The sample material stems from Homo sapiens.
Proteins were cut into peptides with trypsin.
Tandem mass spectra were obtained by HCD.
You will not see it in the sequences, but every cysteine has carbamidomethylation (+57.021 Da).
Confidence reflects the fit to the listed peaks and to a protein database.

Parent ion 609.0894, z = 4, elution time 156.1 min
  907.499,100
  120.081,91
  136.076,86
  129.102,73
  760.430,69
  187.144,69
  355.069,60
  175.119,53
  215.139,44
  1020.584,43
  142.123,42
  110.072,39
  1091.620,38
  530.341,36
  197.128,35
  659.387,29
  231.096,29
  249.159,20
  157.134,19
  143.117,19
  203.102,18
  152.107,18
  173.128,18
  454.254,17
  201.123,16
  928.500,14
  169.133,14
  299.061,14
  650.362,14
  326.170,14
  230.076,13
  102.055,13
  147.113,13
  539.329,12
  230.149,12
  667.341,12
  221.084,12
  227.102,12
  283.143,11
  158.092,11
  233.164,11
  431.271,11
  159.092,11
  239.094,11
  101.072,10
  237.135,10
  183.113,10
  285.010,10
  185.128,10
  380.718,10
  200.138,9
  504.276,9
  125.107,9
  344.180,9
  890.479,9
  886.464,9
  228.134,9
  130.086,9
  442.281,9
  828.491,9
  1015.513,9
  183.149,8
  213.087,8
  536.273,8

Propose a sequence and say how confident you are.
LTELTKSINDNIAIFTEVQKR (almost certain, 99%)

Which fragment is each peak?
101.07 [imm Q] | 102.06 [imm E] | 120.08 [imm F] | 157.13 [IA-CO internal] | 158.09 [y1-NH3] | 173.13 [SI-CO internal] | 175.12 [y1] | 183.11 [SI-H2O internal] | 185.13 [IA internal] | 187.14 [a2] | 197.13 [b2-H2O] | 200.14 [IN-CO internal] | 201.12 [SI internal] | 203.10 [TE-CO internal] | 213.09 [TE-H2O internal] | 215.14 [b2] | 228.13 [IN internal] | 230.08 [ND internal] | 230.15 [TK internal] | 231.10 [TE internal] | 326.17 [b3-H2O] | 344.18 [b3] | 380.72 [y6++] | 431.27 [y3] | 454.25 [y7++] | 530.34 [y4] | 659.39 [y5] | 760.43 [y6] | 890.48 [y7-NH3] | 907.50 [y7] | 1020.58 [y8] | 1091.62 [y9]

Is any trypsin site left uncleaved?
It contains 2, located after K6 and K20.

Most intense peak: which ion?
At m/z 907.499 the ion is y7, which denotes the last 7 residues (FTEVQKR), charge 1+.